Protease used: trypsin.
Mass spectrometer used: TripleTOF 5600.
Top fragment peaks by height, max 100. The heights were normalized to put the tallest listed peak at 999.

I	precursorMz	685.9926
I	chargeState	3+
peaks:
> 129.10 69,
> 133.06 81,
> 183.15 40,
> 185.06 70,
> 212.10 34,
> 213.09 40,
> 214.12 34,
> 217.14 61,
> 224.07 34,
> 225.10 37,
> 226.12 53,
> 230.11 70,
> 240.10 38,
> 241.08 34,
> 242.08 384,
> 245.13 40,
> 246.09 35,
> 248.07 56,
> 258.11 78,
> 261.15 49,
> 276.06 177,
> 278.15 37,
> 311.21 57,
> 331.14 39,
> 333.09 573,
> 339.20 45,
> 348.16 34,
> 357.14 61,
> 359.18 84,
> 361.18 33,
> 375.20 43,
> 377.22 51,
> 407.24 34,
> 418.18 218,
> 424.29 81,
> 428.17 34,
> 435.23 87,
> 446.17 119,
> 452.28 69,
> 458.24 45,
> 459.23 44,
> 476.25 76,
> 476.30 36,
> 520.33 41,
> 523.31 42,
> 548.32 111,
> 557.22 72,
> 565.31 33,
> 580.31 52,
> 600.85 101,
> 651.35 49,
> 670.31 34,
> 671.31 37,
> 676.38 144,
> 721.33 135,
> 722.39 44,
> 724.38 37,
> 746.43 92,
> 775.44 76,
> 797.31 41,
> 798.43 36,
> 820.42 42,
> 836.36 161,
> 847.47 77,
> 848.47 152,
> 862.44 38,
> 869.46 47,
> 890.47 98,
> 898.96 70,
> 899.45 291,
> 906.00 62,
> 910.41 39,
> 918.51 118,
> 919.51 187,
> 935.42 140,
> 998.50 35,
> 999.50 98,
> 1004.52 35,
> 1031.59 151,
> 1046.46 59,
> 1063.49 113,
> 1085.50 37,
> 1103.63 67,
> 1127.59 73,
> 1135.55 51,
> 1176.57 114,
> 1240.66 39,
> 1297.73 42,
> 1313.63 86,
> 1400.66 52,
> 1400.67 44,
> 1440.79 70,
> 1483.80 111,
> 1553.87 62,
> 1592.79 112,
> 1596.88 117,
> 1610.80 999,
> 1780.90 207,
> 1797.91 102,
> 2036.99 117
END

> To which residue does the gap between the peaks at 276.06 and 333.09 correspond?
The match is glycine (G): gap 57.03, residue mass 57.02.

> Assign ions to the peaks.
1610.80 → y15
333.09 → b3
418.18 → a4
1780.90 → y17
276.06 → b2
836.36 → y8
676.38 → internal PLSHLQ
935.42 → y9
721.33 → y7
446.17 → b4
1176.57 → y11
1063.49 → y10
1592.79 → y15-H2O
548.32 → internal PLSHL
435.23 → internal PLSH
1313.63 → y12
476.25 → y4
230.11 → y4-NH3 2+
129.10 → y1-H2O
1046.46 → y10-NH3
248.07 → a2
1400.66 → y13
261.15 → y2
375.20 → y3
862.44 → y16 2+
246.09 → internal GGM

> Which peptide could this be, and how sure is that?
- DC[Carbamidomethyl]GIPLSHLQVDGGMTNNK, 0.99

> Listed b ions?
b2, b3 and b4.

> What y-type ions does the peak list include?
y2, y3, y4, y7, y8, y9, y10, y11, y12, y13, y15, y16 and y17.

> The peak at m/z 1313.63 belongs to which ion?
m/z 1313.63: y12, the last 12 residues (HLQVDGGMTNNK), charge 1+.